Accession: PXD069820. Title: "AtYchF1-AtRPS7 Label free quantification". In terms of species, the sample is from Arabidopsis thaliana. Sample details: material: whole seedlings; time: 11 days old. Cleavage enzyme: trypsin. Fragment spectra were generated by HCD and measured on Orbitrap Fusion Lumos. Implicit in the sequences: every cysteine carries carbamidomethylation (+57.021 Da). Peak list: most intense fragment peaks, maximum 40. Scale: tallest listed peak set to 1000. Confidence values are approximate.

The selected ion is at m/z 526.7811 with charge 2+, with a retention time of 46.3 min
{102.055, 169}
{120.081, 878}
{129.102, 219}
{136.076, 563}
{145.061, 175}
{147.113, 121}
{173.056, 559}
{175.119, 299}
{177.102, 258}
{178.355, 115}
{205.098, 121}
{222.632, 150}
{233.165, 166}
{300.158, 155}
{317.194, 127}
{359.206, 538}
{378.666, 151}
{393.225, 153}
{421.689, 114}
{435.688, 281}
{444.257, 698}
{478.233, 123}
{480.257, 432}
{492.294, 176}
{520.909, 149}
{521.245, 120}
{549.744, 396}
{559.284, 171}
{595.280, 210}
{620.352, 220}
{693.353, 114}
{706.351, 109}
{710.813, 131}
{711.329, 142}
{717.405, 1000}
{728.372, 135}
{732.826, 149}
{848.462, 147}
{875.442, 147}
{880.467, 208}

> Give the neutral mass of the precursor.
The m/z less the proton mass (1.00728), all multiplied by 2, is 1051.548 Da.

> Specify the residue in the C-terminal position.
Arginine, symbol R.

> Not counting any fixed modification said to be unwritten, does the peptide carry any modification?
Modifications to report: none.

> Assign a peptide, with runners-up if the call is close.
GFENLVFAR 98%

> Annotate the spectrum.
[(102.055, "E immonium"), (120.081, "F immonium"), (175.119, "y(1)"), (177.102, "a(2)"), (205.098, "b(2)"), (393.225, "y(3)"), (492.294, "y(4)"), (848.462, "y(7)")]

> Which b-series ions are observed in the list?
b2.